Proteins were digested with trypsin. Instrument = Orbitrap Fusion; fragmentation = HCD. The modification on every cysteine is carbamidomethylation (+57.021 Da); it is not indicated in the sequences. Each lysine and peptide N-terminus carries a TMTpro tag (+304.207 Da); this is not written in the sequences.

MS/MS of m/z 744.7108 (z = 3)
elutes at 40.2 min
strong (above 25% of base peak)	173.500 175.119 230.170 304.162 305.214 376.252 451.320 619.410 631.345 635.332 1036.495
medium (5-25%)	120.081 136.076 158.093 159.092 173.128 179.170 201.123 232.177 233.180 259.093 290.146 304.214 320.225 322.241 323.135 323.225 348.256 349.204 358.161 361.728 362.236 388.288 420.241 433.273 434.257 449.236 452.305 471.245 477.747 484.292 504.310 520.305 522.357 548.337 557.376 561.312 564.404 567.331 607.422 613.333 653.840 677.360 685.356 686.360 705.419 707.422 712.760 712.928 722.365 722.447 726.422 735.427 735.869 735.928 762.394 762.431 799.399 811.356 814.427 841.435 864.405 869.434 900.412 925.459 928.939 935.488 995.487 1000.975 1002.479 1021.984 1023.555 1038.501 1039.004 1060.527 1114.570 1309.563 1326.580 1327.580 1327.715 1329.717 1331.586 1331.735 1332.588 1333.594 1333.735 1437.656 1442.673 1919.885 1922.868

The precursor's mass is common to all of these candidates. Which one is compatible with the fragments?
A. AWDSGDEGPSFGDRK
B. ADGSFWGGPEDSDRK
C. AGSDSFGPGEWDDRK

The answer is C.

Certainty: confident, 99%
Assigned peaks: [(120.081, "imm(F)"), (159.092, "imm(W)"), (304.214, "y2++"), (305.214, "tag ion"), (348.256, "a1+"), (361.728, "y3++"), (376.252, "b1+"), (433.273, "b2+"), (451.320, "y1+"), (520.305, "b3+"), (607.422, "y2+"), (635.332, "b4+"), (653.840, "y8++"), (705.419, "y3-NH3+"), (722.365, "b5+"), (722.447, "y3+"), (799.399, "y11++"), (841.435, "a6+"), (869.434, "b6+"), (928.939, "y14++"), (1023.555, "y5+")]